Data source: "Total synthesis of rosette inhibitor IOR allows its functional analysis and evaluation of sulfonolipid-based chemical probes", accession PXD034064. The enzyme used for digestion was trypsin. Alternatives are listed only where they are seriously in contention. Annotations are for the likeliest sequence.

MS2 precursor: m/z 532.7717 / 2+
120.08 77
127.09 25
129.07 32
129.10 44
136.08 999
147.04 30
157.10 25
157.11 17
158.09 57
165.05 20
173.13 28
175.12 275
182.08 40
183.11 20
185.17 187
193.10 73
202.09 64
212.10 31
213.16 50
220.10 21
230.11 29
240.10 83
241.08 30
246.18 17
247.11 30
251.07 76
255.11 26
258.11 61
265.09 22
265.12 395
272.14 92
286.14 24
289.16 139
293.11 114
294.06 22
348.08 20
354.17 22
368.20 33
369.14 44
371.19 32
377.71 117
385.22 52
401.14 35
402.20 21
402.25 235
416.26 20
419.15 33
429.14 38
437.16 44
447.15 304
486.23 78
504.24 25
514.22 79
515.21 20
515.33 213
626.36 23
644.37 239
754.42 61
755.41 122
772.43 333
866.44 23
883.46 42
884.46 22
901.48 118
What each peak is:
mz,ion
175.12,y1 +R
289.16,y2 +N
402.25,y3 +L
515.33,y4 +I
644.37,y5 +E
772.43,y6 +Q
901.48,y7 +E
293.11,b2 +YE
157.11,y1-18
158.09,y1-17
272.14,y2-17
385.22,y3-17
626.36,y5-18
754.42,y6-18
755.41,y6-17
377.71,y6-18^2
883.46,y7-18
265.12,a2
230.11,int. EQ-28
240.10,int. EQ-18
258.11,int. EQ
371.19,int. QEI
136.08,imm. Y
Possible sequences:
1) YEQEILNR | 0.99
PTMs: none
Formula: C46H73N13O16
Precursor error: -0.9 ppm
Matched intensity: 67%
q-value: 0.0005
Protein match: Uncharacterized protein (GCM10007049_31320, A0A918UVD2)
Taxon: Echinicola pacifica
Residues whose order the peaks leave open: none